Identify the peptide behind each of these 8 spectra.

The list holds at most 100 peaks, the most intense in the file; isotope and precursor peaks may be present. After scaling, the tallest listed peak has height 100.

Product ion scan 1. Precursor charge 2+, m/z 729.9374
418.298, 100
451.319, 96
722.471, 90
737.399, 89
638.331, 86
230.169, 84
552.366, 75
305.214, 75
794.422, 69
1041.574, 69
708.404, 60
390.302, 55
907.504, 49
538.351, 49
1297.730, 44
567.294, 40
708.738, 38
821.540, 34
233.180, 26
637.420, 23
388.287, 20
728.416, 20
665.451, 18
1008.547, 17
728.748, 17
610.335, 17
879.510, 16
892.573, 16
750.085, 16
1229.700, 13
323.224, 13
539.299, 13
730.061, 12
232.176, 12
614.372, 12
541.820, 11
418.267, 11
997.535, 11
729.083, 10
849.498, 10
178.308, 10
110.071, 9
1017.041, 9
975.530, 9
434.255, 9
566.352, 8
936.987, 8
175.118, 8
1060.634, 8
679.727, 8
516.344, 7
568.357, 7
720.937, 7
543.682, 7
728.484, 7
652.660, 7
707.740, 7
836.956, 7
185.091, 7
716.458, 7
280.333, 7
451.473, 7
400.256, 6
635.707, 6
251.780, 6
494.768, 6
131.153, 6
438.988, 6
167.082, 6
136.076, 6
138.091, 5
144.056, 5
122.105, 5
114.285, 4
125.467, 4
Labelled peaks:
ion	m/z
y1	451.319
y2	552.366
y3	665.451
y4	722.471
y5	821.540
y6	892.573
y7	1041.574
b1	418.298
b2	567.294
b3	638.331
b4	737.399
b5	794.422
b6	907.504
b7	1008.547
a1	390.302
a2	539.299
a3	610.335
a6	879.510
precursor-H2O^2+	720.937
cleaved tag	305.214
First choice: [+304.2071]-IC[+45.9877]AVGITK[+304.2071] [high, 90%]
From protein: Exportin-2 (Cse1l, Q9ERK4)

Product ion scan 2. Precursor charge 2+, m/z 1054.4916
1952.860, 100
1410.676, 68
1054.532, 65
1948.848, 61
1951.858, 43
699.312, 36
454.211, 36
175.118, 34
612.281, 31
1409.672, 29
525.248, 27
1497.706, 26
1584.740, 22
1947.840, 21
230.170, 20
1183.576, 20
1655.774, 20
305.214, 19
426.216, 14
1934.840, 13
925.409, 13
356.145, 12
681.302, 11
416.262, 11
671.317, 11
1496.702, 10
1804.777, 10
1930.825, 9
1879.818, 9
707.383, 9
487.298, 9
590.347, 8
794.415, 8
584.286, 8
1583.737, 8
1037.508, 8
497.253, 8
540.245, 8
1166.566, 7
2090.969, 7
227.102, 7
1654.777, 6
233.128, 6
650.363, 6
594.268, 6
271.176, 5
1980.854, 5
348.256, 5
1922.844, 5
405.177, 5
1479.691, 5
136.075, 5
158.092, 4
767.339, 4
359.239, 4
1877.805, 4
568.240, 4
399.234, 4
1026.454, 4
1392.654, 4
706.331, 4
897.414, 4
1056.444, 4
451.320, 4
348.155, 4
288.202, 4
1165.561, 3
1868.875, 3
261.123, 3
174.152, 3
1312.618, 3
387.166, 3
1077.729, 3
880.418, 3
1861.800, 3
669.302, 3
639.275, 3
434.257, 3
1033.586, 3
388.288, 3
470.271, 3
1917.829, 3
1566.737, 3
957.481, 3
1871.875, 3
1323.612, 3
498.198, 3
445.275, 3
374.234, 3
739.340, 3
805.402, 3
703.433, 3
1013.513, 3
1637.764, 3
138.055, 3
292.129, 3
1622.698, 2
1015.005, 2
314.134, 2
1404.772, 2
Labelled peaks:
ion	m/z
y1	175.118
y2	288.202
y3	359.239
y4	416.262
y5	487.298
y6	650.363
y7	707.383
y8	794.415
y9	957.481
y11	1183.576
y12	1312.618
y13	1409.672
y14	1496.702
y15	1583.737
y16	1654.777
b1	454.211
b2	525.248
b3	612.281
b4	699.312
b6	925.409
y1-NH3	158.092
y2-NH3	271.176
y4-NH3	399.234
y5-NH3	470.271
y10-NH3	1037.508
y11-H2O	1165.561
y13-NH3	1392.654
b3-H2O	594.268
b4-H2O	681.302
a1	426.216
a2	497.253
a3	584.286
a4	671.317
a6	897.414
internal GYA	292.129
internal SPE	314.134
internal PYS	348.155
internal PEE	356.145
internal PYSG	405.177
internal PYSGY	568.240
internal PYSGYA	639.275
immonium Y	136.075
cleaved tag	305.214
First choice: [+304.2071]-C[+45.9877]ASSPEEPYSGYAGALR [high, 90%]
From protein: Lactotransferrin (Ltf, P08071)

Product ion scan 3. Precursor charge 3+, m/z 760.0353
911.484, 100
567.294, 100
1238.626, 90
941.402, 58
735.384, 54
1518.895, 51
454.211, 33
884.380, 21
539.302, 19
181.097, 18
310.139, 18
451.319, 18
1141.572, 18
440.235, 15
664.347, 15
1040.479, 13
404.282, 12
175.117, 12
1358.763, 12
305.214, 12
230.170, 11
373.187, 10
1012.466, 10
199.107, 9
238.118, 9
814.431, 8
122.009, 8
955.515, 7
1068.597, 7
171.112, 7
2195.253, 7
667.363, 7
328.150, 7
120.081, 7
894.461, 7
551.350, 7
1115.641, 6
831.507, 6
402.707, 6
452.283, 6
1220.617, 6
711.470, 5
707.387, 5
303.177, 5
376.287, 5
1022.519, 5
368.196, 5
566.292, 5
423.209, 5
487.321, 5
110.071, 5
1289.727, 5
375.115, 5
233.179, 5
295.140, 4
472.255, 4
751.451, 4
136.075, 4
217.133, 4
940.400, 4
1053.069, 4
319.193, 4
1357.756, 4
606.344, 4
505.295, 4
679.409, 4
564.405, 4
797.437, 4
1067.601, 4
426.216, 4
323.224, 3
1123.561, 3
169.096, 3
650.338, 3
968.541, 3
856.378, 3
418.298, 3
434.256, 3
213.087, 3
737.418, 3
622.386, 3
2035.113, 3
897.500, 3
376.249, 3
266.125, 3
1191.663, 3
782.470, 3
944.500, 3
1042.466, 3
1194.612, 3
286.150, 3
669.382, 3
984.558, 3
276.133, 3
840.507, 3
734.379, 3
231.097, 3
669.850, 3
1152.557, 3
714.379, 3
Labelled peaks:
ion	m/z
y1	175.117
y2	303.177
y3	440.235
y4	539.302
y5	667.363
y6	814.431
y7	911.484
y9	1141.572
y10	1238.626
b1	454.211
b2	567.294
b3	664.347
b4	735.384
b5	884.380
b6	941.402
b7	1040.479
y2-NH3	286.150
y3-NH3	423.209
y5-NH3	650.338
y7-NH3	894.461
y8-H2O	1022.519
y9-H2O	1123.561
y10-H2O	1220.617
a1	426.216
a4	707.387
internal PA	169.096
internal PT-CO	171.112
internal PT-H2O	181.097
internal PT	199.107
internal TE-H2O	213.087
internal TE	231.097
internal HQ	266.125
internal FQ	276.133
internal PTE-H2O	310.139
internal PTE	328.150
internal PFQ	373.187
internal PAC[+45.9877]G	375.115
internal PFQV	472.255
immonium H	110.071
immonium F	120.081
cleaved tag	305.214
First choice: [+304.2071]-C[+45.9877]IPAC[+45.9877]GVPTEPFQVHQR [high, 90%]
From protein: Complement C1s-1 subcomponent (C1s1, Q8CG14)

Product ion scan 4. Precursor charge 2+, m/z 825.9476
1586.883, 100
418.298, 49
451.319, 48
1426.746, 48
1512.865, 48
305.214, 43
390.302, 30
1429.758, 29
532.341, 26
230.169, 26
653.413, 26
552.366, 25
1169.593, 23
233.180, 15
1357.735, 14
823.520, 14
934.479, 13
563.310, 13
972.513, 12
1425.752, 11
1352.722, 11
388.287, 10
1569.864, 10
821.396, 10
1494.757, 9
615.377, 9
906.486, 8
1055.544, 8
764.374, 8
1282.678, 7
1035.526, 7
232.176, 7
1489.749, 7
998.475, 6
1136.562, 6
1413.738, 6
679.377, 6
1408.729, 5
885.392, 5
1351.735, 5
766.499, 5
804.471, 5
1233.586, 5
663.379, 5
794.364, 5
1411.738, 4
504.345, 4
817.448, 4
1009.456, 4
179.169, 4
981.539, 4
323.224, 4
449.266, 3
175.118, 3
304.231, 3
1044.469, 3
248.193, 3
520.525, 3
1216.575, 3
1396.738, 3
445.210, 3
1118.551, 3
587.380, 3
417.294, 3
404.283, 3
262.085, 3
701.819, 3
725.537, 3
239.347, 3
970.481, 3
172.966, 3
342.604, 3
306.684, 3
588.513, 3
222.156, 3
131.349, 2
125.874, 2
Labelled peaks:
ion	m/z
y1	451.319
y2	552.366
y3	653.413
y4	766.499
y5	823.520
y6	972.513
y8	1233.586
b1	418.298
b2	532.341
b3	679.377
b5	885.392
b6	998.475
y8-CH4SO	1169.593
y8-NH3	1216.575
b3-CH4SO	615.377
b4-CH4SO	764.374
b5-CH4SO	821.396
b6-CH4SO	934.479
b7-CH4SO	1035.526
a1	390.302
a2	504.345
a6	970.481
cleaved tag	305.214
First choice: [+304.2071]-INM[+15.9949]C[+45.9877]GLTTK[+304.2071] [high, 90%]
From protein: Aspartate aminotransferase, cytoplasmic (Got1, P05201)

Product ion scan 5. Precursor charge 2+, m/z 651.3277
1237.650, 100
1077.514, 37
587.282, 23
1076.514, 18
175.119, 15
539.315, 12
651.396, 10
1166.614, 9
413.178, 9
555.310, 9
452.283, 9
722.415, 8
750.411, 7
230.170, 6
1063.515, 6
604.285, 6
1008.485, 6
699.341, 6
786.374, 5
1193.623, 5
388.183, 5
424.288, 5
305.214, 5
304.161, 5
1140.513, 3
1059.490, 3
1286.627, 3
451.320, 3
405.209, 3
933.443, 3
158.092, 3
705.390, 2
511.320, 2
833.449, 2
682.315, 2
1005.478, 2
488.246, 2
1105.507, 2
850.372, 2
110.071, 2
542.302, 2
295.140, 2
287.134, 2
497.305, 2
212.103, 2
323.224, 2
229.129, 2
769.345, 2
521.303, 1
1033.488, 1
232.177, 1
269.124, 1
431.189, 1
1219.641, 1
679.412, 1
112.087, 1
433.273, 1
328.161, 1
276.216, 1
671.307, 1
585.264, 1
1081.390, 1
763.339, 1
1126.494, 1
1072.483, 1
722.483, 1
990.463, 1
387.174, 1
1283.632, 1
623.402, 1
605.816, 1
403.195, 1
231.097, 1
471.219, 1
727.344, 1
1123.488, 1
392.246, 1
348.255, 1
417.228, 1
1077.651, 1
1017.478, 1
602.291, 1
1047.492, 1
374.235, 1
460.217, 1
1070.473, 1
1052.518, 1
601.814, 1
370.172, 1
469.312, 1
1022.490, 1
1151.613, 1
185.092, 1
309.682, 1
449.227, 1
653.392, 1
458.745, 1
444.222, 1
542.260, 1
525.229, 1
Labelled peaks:
ion	m/z
y1	175.119
y2	304.161
y3	405.209
y6	763.339
y7	850.372
b1	452.283
b2	539.315
b4	750.411
y1-NH3	158.092
y2-NH3	287.134
y3-NH3	388.183
y4-CH4SO	488.246
y5-CH4SO	602.291
y6-CH4SO	699.341
y7-CH4SO	786.374
b2-H2O	521.303
b5-CH4SO	833.449
a1	424.288
a2	511.320
a4	722.415
immonium R-NH3	112.087
cleaved tag	305.214
First choice: [TMTpro]-FSPNM[Oxidation]TER [very high, 99%]
Formula: C49[13C]7H89N13[15N]2O18S
Intensity explained: 24%
Bond coverage: 6 of 7
From protein: Phosphatidylinositol 4-kinase alpha (Pi4ka, E9Q3L2)
Residues the ladder does not order: P3-N4

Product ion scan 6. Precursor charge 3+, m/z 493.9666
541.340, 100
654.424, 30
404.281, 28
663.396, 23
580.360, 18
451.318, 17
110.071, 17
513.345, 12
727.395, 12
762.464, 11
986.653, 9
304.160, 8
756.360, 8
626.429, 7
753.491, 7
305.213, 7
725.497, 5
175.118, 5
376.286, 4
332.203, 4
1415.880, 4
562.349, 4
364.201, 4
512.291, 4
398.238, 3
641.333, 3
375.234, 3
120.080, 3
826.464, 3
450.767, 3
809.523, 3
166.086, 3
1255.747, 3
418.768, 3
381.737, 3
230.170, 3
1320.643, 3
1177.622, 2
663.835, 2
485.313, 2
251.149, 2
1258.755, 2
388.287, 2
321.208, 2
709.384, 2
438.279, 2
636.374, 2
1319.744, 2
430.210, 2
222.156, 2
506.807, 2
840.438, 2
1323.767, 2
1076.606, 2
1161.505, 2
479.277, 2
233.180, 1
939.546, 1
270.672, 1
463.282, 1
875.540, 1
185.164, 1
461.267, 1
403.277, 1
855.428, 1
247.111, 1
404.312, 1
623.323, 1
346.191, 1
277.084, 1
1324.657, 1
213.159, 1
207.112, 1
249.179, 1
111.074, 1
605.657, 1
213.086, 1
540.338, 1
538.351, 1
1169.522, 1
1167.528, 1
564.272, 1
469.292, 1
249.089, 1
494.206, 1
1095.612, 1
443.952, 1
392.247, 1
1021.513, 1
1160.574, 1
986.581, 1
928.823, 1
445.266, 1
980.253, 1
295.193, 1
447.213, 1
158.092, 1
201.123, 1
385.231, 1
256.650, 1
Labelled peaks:
ion	m/z
y1	451.318
y2	580.360
y3	727.395
y3^2+	364.201
y4	826.464
y5	939.546
y6	1076.606
b1	404.281
b2	541.340
b3	654.424
b4	753.491
b5^2+	450.767
y2-H2O	562.349
y3-CH4SO	663.396
y3-H2O	709.384
y3-CH4SO^2+	332.203
y4-CH4SO	762.464
y5-H2O^2+	461.267
a1	376.286
a2	513.345
a3	626.429
a4	725.497
internal LV-CO	185.164
internal LV	213.159
internal VM[Oxidation]	247.111
internal M[Oxidation]E-CO	249.089
internal HL	251.149
internal M[Oxidation]E	277.084
immonium H	110.071
cleaved tag	305.213
immonium H isotope	111.074
First choice: [TMTpro]-VHLVM[Oxidation]EK[TMTpro] [very high, 99%]
Formula: C54[13C]14H116N12[15N]4O17S
Intensity explained: 71%
Bond coverage: 6 of 6
From protein: Phytanoyl-CoA dioxygenase, peroxisomal (Phyh, O35386)
Residues the ladder does not order: none

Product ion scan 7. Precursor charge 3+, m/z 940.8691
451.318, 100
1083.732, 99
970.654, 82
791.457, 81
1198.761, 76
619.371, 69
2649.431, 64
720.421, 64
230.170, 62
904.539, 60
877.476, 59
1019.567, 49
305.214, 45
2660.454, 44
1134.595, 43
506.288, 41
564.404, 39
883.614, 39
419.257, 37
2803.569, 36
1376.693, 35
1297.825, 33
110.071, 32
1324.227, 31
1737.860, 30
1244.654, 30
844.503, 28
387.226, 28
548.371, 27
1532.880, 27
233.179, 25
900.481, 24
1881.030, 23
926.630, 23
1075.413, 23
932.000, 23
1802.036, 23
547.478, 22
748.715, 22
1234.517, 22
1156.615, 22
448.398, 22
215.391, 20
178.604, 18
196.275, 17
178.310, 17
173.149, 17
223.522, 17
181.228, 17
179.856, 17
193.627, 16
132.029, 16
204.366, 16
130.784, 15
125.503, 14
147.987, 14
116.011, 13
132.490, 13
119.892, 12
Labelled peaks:
ion	m/z
y1	451.318
y2	883.614
y3	970.654
y4	1083.732
y5	1198.761
y6	1297.825
y10	1802.036
b1	419.257
b2	506.288
b3	619.371
b4	720.421
b5	791.457
b6	904.539
b7	1019.567
b8	1134.595
b10	1376.693
b13	1737.860
cleaved tag	305.214
First choice: [TMTpro]-NSLTALDDNQFVDISK[TMTpro]K[TMTpro] [very high, 99%]
Formula: C106[13C]21H209N25[15N]6O39
Intensity explained: 49%
Bond coverage: 15 of 16
From protein: Catenin alpha-3 (Ctnna3, Q65CL1)
Residues the ladder does not order: N9-Q10

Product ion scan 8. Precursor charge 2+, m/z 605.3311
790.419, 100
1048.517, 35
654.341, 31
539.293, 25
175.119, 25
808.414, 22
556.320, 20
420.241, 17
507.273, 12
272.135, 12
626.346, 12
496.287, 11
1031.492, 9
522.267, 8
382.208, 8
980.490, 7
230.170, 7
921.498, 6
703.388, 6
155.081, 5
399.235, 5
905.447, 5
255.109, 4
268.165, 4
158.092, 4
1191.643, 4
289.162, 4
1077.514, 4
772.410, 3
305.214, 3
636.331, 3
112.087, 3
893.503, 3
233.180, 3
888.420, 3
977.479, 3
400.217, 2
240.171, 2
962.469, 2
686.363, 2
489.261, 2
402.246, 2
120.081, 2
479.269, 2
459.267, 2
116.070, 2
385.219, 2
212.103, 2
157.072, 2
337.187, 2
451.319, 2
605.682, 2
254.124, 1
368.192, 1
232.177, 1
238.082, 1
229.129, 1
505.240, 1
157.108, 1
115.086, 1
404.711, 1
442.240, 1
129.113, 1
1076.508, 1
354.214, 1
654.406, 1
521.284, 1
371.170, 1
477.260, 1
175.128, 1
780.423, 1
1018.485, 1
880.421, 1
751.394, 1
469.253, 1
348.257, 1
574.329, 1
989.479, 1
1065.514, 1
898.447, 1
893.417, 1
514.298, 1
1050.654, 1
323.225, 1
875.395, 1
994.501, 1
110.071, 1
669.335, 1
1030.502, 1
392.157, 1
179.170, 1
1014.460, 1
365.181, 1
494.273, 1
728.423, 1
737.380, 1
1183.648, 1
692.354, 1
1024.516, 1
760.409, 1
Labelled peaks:
ion	m/z
y1	175.119
y2	289.162
y3	402.246
y4	459.267
y5	556.320
y6	703.388
y7	790.419
b1	420.241
b2	507.273
b3	654.341
b4	751.394
b5	808.414
b6	921.498
y1-H2O	157.108
y1-NH3	158.092
y2-NH3	272.135
y3-NH3	385.219
y4-NH3	442.240
y5-NH3	539.293
y6-NH3	686.363
y7-H2O	772.410
b2-H2O	489.261
b3-H2O	636.331
a3	626.346
a5	780.423
a6	893.503
internal PG	155.081
internal PGL	268.165
internal PGLN	382.208
immonium R-NH3	112.087
immonium F	120.081
immonium R	129.113
cleaved tag	305.214
First choice: [TMTpro]-DSFPGLNR [very high, 99%]
Formula: C47[13C]7H85N13[15N]2O16
Intensity explained: 67%
Bond coverage: 7 of 7
From protein: Flavin-containing monooxygenase 3 (Fmo3, P97501)
Residues the ladder does not order: none

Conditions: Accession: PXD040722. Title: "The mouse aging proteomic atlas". Origin (species): Mus musculus. Proteins were cut into peptides with trypsin. Analysis was carried out on Orbitrap Fusion Lumos.